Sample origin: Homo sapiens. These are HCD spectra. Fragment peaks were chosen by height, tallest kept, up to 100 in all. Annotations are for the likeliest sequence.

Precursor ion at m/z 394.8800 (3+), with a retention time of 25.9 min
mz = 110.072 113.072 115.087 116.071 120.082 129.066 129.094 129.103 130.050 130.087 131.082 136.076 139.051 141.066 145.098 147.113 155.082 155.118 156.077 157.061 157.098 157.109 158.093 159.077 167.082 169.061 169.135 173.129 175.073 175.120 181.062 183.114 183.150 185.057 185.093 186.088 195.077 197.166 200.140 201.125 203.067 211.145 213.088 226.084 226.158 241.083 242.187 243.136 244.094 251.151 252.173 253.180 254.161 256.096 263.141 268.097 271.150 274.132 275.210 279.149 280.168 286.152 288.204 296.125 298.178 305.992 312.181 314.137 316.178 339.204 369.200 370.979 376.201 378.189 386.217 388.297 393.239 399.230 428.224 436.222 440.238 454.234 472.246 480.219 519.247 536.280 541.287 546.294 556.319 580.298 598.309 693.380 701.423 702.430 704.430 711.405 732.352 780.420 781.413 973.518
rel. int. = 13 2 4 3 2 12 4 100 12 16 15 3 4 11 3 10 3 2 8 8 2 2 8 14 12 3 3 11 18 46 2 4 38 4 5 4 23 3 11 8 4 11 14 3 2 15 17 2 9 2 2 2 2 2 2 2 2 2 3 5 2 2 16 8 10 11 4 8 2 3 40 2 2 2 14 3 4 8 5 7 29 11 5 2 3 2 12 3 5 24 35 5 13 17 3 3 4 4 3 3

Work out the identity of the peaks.
175.12	y1 +R
312.18	y2 +H
369.20	y3 +G
440.24	y4 +A
541.29	y5 +T
271.15	y5++
598.31	y6 +G
211.15	b2 +PL
298.18	b3 +S
472.25	b5 +SS
157.11	y1-H2O
158.09	y1-NH3
580.30	y6-H2O
693.38	y7-H2O
780.42	y8-H2O
280.17	b3-H2O
454.23	b5-H2O
183.15	a2
110.07	imm. H

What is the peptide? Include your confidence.
PLSSSLGTAGHR
Estimated confidence: 0.99

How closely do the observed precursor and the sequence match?
The expected m/z is 394.8790, making the error +2.4 ppm.

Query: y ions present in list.
y1, y2, y3, y4, y5 and y6.

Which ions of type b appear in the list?
b2, b3 and b5.